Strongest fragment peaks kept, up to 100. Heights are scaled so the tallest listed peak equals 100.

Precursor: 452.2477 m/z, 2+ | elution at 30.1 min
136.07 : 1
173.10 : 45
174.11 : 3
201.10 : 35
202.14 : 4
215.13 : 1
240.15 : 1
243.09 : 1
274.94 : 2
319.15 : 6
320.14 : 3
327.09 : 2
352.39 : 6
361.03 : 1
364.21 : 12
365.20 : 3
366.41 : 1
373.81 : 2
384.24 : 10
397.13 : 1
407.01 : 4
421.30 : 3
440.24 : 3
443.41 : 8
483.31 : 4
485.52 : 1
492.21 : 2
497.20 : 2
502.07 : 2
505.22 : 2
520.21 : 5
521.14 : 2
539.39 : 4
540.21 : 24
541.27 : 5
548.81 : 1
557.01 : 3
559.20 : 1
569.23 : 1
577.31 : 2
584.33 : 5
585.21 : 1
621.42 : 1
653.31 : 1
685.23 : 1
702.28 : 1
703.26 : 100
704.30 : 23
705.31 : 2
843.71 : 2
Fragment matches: 384.24 (y4); 483.31 (y5); 540.21 (y6); 703.26 (y7); 352.39 (y7²⁺); 201.10 (b2); 364.21 (b3); 421.30 (b4); 520.21 (b5); 577.31 (b6); 173.10 (a2); 443.41 (p-H2O²⁺); 365.20 (b3 isotope); 521.14 (b5 isotope); 541.27 (y6 isotope); 704.30 (y7 isotope)
Putative peptide: SLYGVGSSK[Label:13C(6)]
Confidence: confident
Bond coverage: 5 of 8
Observed mass: 902.481 Da

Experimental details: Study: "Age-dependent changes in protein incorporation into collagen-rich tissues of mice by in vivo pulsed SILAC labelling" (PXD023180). organism=Mus musculus. Conditions of this sample: treatment: pulsed SILAC heavy lysine diet. enzyme=trypsin. Acquired with CID fragmentation. Low-resolution MS/MS; allow 0.5 m/z on fragment masses.